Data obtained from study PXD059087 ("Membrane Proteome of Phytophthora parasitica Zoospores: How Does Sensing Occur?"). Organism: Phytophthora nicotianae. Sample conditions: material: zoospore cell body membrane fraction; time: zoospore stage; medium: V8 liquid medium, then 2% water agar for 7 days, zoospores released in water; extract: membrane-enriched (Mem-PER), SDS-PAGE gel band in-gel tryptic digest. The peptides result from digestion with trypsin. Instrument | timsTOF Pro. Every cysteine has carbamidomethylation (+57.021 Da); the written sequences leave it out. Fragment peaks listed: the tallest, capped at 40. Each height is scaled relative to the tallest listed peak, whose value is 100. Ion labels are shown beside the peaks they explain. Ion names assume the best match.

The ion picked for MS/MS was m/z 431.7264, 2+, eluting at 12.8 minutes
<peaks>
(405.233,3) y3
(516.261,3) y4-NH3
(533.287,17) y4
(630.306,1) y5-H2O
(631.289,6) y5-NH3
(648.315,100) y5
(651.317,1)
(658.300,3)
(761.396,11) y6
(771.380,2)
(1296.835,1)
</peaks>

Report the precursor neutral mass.
861.438 Da, found by subtracting 1.00728 from the m/z and multiplying the difference by 2.

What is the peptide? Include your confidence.
- TIDQMVR	99%

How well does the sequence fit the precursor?
Expected m/z 431.7262; deviation +0.5 ppm.

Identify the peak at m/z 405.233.
The peak at m/z 405.233 comes from y3, that is, the last 3 residues (MVR), charge 1+.